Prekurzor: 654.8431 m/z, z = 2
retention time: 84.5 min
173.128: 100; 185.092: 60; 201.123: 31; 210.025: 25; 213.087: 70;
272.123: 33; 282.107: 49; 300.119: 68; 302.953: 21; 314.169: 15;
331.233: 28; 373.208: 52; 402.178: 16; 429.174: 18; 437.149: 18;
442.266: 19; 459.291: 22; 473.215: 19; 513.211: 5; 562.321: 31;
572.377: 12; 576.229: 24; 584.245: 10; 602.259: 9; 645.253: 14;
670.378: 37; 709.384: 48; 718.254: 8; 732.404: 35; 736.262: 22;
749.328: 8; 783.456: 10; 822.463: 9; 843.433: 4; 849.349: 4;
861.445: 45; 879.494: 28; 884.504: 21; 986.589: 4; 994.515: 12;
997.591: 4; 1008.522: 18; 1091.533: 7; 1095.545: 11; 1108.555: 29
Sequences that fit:
1. SLNDGLFSSLQK: 99%
Mods: none
Molecular formula: C57H93N15O20
Backbone bonds with an ion: 6 of 11
Stretches of unproven order: S1-L2, S8-K12
Peak assignments: 173.128 a2, 201.123 b2, 562.321 y5, 709.384 y6, 822.463 y7, 879.494 y8, 994.515 y9, 1091.533 y10-NH3, 1108.555 y10

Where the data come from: Sample: Salmo salar. Conditions of this sample: material: blood plasma. Digestion of the proteins employed trypsin. Tandem mass spectra were obtained on Q Exactive.